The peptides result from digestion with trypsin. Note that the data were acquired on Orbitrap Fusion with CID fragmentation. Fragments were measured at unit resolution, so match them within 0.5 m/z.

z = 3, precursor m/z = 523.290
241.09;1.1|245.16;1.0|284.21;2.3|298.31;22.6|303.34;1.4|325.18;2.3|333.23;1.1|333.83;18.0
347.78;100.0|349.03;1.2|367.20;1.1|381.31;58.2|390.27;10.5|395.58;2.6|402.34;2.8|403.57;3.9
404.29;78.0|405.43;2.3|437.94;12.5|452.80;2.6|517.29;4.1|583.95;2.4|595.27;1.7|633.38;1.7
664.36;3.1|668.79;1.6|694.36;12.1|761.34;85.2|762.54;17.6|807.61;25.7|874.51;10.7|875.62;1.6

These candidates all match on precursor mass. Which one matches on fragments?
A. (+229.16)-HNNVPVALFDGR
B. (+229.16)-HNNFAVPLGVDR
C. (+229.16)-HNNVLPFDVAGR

C
Matched b and y ions per candidate: 9 for A, 4 for B and 20 for C.

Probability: 0.99
Fragment assignments:
298.31 b3++
347.78 b4++
381.31 y7++
402.34 y4
404.29 b5++
437.94 y8++
452.80 b6++
583.95 b8++
664.36 y6
694.36 b4
761.34 y7
762.54 y7 isotope
807.61 b5
874.51 y8
875.62 y8 isotope